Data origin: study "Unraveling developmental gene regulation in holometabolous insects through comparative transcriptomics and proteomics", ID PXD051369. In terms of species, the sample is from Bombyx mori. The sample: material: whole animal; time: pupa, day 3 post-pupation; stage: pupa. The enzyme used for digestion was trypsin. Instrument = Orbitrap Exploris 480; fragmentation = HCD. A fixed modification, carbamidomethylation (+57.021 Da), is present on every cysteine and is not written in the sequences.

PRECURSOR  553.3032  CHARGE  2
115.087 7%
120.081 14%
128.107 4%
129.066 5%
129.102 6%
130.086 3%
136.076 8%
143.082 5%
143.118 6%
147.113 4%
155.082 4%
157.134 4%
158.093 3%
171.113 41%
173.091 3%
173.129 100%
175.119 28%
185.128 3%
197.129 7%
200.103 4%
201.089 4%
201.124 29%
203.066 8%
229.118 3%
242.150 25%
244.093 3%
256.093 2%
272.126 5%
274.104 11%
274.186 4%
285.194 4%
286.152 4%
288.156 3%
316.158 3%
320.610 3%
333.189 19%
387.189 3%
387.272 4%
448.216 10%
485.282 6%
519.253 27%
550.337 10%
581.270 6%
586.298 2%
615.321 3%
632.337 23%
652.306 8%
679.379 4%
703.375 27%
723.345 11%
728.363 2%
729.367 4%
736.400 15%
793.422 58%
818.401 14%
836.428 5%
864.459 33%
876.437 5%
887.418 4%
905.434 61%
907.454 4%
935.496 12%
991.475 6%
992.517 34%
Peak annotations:
* 175.12 = y1 +R
* 274.19 = y2 +V
* 387.27 = y3 +I
* 550.34 = y4 +Y
* 679.38 = y5 +E
* 736.40 = y6 +G
* 793.42 = y7 +G
* 864.46 = y8 +A
* 935.50 = y9 +A
* 992.52 = y10 +G
* 171.11 = b2 +LG
* 242.15 = b3 +A
* 158.09 = y1-NH3
* 143.12 = a2
* 200.10 = GAA internal
* 244.09 = GGE internal
* 136.08 = Y immonium
Peptide call: LGAAGGEYIVR
Certainty: very high
Monoisotopic mass: 1104.5928 Da; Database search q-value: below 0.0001; Protein match: Microvitellogenin-like (A0A8R2G8D8); Location: 121-131; Protein's organism: Bombyx mori; Precursor neutral mass: 1104.592 Da
Looks chimeric with: EAALAAGFSDR (2+), giving b2 201.09, b3 272.13, y5 581.27, y6 652.31, y7 723.35, b9 818.40, y8 836.43